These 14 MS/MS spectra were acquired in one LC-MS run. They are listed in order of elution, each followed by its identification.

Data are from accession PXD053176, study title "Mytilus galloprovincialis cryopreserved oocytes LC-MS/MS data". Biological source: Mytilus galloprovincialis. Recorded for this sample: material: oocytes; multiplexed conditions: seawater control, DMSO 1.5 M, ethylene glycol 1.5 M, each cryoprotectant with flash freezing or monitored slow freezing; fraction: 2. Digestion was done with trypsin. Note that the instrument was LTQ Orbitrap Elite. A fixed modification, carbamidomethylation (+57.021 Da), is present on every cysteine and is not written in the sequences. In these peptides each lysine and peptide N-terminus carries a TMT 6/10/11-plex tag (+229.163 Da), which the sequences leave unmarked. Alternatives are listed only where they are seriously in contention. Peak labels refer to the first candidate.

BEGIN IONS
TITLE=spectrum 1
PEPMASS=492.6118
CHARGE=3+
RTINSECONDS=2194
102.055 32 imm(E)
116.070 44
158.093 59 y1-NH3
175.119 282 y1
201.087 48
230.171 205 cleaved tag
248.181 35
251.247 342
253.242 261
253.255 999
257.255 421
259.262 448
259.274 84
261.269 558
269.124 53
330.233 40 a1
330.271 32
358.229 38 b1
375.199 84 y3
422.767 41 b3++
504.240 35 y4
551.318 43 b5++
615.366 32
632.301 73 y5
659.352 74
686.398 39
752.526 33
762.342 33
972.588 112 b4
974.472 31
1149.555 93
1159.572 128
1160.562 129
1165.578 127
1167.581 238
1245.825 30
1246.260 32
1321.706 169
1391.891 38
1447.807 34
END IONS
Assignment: QKEQEAER 90%

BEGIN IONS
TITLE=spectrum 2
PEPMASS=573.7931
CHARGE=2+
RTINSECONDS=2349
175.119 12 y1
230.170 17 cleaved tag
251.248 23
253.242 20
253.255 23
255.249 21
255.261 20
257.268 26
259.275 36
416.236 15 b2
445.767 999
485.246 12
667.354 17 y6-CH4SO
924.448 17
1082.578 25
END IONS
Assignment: GEPM[Oxidation]PTNR 90%

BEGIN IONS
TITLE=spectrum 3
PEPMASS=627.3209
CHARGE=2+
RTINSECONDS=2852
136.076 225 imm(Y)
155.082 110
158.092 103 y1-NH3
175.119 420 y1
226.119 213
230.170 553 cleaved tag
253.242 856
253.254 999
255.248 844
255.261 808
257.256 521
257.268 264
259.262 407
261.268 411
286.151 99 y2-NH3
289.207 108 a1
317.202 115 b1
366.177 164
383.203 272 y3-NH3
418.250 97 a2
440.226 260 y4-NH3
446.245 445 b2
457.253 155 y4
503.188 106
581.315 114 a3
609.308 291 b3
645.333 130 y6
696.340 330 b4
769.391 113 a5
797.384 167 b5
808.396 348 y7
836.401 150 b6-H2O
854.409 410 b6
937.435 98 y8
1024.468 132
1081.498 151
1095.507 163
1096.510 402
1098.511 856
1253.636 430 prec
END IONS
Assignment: SEYSTGPQR 99%

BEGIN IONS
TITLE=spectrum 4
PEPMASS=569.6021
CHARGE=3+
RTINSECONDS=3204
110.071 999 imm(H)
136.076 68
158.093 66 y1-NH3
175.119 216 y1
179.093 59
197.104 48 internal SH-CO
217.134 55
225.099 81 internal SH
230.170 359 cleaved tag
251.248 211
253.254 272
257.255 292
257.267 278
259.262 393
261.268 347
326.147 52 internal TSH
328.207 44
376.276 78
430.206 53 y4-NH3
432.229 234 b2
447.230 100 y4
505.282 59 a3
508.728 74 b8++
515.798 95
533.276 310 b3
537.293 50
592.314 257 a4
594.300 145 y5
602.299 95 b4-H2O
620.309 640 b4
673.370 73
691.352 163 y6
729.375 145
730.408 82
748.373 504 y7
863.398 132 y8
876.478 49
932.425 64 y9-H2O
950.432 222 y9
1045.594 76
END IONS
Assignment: SDTSHSDGPFSGQR 99%

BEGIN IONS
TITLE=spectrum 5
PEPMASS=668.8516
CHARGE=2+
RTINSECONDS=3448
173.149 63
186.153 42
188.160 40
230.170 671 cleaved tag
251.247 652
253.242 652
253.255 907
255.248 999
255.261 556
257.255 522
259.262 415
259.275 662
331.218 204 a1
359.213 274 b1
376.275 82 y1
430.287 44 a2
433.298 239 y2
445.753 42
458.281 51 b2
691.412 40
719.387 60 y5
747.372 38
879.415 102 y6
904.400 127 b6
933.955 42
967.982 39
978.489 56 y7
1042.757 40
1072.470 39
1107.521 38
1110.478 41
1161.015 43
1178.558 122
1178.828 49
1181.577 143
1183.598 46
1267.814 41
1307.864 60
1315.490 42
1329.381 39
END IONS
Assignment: EVCGNDGK 90%

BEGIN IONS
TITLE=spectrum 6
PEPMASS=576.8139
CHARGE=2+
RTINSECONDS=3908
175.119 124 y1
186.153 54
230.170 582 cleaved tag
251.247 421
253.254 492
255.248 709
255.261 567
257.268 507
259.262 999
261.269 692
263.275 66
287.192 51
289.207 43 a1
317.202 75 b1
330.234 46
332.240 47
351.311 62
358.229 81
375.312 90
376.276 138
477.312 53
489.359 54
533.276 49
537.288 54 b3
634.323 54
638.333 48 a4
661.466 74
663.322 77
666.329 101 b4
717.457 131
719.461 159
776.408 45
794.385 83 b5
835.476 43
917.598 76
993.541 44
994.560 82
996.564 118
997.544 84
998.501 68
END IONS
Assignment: SYGEQIAR 90%

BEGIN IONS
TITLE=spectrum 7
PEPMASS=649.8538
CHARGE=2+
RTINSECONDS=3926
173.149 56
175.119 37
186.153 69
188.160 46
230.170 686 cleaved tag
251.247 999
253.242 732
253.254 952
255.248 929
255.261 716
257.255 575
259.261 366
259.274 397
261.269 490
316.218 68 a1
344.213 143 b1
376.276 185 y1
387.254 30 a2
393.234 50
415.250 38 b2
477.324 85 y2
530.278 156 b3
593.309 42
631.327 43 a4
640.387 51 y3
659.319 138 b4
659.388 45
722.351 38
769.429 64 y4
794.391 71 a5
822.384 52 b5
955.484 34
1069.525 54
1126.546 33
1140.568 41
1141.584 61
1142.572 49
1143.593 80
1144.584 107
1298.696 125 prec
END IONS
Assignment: NADEYTK 90%

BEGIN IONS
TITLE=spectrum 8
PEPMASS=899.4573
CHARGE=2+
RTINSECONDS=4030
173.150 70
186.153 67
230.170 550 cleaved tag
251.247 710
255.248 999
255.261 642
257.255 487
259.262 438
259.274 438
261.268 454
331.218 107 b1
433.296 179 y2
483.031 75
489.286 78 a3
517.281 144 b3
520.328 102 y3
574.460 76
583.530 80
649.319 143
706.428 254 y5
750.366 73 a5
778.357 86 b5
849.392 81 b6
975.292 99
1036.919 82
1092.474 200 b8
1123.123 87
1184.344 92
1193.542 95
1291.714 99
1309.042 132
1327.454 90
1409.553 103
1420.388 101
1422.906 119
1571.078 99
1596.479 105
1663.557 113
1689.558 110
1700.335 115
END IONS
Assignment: TGECTAQDSVSGK 99%

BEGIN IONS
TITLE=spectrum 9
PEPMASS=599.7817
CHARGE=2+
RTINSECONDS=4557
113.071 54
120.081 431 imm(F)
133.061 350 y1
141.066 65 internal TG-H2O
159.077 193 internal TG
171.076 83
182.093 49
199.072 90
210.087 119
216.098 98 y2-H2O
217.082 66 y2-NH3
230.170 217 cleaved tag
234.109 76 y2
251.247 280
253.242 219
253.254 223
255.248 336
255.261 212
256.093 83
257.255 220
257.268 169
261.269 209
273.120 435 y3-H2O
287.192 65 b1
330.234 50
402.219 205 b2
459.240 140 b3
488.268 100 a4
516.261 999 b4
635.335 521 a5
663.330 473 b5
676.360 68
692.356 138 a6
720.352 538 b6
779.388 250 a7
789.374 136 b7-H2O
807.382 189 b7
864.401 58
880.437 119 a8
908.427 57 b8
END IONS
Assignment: GDGGFGSTGTN 99%

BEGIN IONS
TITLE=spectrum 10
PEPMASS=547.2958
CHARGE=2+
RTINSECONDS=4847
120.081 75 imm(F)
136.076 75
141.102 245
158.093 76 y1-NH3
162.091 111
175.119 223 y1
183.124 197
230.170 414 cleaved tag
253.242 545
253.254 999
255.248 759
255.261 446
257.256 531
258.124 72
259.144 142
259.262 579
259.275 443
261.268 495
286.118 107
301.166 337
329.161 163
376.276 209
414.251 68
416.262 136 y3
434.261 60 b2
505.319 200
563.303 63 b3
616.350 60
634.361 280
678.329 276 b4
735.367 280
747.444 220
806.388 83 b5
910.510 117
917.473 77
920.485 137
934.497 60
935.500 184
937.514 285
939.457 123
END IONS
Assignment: GFEDQIR 90%

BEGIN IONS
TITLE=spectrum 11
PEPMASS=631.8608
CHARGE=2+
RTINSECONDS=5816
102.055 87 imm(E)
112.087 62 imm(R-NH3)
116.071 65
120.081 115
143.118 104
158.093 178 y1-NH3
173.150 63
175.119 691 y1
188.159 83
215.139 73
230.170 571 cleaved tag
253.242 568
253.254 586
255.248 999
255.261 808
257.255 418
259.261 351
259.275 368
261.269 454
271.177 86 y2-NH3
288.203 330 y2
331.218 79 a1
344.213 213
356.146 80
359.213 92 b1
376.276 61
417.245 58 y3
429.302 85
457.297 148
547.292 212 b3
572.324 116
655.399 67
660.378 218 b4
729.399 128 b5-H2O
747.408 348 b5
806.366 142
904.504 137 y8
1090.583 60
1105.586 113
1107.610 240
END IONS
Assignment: ESTLSVELR 99%

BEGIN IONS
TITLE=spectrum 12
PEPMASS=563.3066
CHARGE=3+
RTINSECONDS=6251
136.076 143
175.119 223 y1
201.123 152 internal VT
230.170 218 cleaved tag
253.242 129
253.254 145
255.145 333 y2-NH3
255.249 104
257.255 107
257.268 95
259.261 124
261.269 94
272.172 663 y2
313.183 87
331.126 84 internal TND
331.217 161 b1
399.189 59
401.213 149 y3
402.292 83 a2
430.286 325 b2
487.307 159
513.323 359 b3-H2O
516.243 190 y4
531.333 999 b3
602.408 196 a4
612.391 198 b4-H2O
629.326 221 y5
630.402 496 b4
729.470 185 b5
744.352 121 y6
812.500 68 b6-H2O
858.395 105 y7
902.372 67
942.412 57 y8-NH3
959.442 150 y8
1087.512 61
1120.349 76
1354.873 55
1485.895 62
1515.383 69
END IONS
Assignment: TVTVVTNDLDEPR 99%

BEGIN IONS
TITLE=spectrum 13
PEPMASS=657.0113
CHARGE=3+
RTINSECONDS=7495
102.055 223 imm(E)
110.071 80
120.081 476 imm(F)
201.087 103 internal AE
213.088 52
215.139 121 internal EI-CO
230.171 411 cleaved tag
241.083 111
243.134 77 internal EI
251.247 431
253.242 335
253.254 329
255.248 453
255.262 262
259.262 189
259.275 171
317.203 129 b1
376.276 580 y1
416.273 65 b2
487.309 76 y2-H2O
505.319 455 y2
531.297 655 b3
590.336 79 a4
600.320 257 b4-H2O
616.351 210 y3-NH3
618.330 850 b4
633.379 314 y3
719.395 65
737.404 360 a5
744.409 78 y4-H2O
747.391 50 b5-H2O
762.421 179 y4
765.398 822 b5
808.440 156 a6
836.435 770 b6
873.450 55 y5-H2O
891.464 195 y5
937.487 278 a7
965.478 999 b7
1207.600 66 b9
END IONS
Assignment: SVDSFAEIEEQEK 99%

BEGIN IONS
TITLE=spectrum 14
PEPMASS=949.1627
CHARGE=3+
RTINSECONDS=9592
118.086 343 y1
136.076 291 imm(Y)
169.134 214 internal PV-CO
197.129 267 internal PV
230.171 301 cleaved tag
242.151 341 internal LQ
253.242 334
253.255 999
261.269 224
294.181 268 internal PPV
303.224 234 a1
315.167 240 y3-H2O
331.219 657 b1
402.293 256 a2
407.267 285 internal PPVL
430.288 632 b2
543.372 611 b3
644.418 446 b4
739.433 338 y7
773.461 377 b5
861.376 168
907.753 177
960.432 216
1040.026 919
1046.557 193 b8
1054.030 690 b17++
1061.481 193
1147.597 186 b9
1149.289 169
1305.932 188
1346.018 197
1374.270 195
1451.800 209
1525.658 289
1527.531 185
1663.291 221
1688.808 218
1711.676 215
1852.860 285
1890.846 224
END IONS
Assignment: TVITESGETVERPEGYEPPVLQSV 90%